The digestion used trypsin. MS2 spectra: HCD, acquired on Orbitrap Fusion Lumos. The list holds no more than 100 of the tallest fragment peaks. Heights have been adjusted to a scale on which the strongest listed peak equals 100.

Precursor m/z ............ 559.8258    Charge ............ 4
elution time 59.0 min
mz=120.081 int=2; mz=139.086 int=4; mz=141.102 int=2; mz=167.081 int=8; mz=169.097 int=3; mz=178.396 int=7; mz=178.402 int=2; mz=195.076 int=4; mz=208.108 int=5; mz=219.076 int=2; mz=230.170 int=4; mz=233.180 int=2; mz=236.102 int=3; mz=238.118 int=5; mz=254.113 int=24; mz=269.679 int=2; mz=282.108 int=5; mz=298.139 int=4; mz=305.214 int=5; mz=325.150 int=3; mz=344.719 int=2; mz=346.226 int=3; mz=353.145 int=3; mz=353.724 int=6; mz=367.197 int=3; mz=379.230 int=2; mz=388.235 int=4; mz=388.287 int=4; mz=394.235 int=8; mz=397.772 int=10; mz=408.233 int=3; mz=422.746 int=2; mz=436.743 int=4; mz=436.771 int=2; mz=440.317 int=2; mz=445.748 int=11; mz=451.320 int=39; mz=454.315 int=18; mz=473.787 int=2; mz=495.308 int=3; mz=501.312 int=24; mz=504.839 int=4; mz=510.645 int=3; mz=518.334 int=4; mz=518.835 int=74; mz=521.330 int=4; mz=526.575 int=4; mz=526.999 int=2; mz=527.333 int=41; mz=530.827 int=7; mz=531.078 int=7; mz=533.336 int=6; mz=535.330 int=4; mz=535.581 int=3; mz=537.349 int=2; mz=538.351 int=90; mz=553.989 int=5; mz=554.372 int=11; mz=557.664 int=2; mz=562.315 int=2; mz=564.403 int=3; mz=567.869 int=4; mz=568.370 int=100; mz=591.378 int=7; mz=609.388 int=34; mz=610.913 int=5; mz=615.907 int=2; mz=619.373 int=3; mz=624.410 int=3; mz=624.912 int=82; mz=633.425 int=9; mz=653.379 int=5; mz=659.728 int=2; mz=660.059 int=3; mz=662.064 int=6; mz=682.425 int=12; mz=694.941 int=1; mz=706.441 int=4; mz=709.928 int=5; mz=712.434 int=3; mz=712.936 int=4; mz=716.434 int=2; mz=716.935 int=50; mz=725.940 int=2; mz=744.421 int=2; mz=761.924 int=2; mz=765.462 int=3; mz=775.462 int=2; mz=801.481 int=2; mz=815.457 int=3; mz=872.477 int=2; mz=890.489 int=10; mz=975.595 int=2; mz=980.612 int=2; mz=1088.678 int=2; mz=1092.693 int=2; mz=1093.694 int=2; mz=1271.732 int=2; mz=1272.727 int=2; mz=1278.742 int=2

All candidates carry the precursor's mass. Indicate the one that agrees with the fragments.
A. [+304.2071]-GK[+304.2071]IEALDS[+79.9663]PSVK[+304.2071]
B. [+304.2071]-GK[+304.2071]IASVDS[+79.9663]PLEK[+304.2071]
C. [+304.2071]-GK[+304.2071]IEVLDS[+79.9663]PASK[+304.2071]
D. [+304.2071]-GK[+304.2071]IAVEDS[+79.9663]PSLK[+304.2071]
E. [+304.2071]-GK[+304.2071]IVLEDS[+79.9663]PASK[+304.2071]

[+304.2071]-GK[+304.2071]IEVLDS[+79.9663]PASK[+304.2071], listed as C.

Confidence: high
Assigned peaks: PA-CO internal 141.102, PA internal 169.097, y2^2+ 269.679, cleaved tag 305.214, y4-H2O^2+ 344.719, y4^2+ 353.724, y5-H3PO4^2+ 388.235, b2^2+ 397.772, y6-H3PO4^2+ 445.748, y1 451.320, b3^2+ 454.315, b4^2+ 518.835, y2-NH3 521.330, parent-H3PO4^4+ 535.330, parent-H3PO4^4+ 13C 535.581, y2 538.351, b5^2+ 568.370, y3-H2O 591.378, y3 609.388, b6-H2O^2+ 615.907, b6^2+ 624.912, b7^2+ 682.425, y4 706.441, b8-H3PO4^2+ 716.935, b9-H3PO4^2+ 765.462, y5-H3PO4 775.462, y6-H3PO4 890.489